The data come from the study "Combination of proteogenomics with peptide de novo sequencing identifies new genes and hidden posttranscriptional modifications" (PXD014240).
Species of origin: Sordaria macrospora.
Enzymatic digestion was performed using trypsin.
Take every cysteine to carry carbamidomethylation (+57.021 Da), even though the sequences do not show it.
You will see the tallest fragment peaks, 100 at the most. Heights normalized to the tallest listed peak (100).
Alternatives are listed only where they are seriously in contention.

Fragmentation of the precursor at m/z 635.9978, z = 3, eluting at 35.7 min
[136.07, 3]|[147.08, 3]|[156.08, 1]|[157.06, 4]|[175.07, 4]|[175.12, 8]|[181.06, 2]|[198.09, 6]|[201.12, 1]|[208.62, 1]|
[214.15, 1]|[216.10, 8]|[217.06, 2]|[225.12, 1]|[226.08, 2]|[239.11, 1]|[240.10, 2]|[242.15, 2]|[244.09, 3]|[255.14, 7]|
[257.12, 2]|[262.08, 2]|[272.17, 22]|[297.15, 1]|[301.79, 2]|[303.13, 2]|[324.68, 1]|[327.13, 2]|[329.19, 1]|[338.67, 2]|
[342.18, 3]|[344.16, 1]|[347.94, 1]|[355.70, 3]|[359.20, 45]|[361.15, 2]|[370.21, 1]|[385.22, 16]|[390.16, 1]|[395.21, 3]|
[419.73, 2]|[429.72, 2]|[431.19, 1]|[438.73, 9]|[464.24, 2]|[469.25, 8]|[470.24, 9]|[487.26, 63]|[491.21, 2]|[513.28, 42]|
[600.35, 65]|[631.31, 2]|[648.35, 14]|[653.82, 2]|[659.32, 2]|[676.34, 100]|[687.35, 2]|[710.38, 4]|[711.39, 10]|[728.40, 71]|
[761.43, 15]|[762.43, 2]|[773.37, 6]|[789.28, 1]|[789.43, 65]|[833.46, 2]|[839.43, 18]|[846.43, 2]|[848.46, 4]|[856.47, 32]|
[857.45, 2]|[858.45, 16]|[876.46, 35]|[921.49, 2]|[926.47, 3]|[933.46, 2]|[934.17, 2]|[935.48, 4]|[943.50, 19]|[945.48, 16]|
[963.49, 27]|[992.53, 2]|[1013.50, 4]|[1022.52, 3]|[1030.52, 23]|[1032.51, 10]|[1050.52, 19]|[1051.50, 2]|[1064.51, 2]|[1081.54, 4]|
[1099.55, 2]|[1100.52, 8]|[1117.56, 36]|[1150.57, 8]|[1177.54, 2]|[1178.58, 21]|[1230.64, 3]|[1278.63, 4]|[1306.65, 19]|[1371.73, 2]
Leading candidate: RIDQYLSSSQQIQSPR, high
Calculated monoisotopic mass: 1904.9704 Da | Precursor error: +0.6 ppm | Intensity explained: 91% | Species: Sordaria macrospora | Neutral mass: 1904.972 Da
What each peak is: 147.08 = SS-CO internal | 157.06 = SS-H2O internal | 175.07 = SS internal | 175.12 = y1 | 198.09 = SQ-H2O internal | 201.12 = LS internal | 214.15 = QI-CO internal | 216.10 = SQ internal | 242.15 = QI internal | 244.09 = DQ internal | 255.14 = y2-NH3 | 257.12 = QQ internal | 272.17 = y2 | 303.13 = SSQ internal | 338.67 = b5(2+) | 342.18 = y3-NH3 | 344.16 = SQQ internal | 355.70 = y6-H2O(2+) | 359.20 = y3 | 370.21 = QQI internal | 385.22 = b3 | 390.16 = SSSQ internal | 395.21 = b6(2+) | 419.73 = y7-H2O(2+) | 429.72 = b7-H2O(2+) | 431.19 = SSQQ internal | 438.73 = b7(2+) | 469.25 = y4-H2O | 470.24 = y4-NH3 | 487.26 = y4 | 513.28 = b4 | 600.35 = y5 | 648.35 = a5 | 653.82 = b11(2+) | 659.32 = b5-NH3 | 676.34 = b5 | 711.39 = y6-NH3 | 728.40 = y6 | 761.43 = a6 | 789.43 = b6 | 839.43 = y7-NH3 | 848.46 = a7 | 856.47 = y7 | 858.45 = b7-H2O | 876.46 = b7 | 926.47 = y8-NH3 | 943.50 = y8 | 945.48 = b8-H2O | 963.49 = b8 | 1013.50 = y9-NH3 | 1022.52 = a9 | 1030.52 = y9 | 1032.51 = b9-H2O | 1050.52 = b9 | 1099.55 = y10-H2O | 1100.52 = y10-NH3 | 1117.56 = y10 | 1178.58 = b10 | 1230.64 = y11 | 1306.65 = b11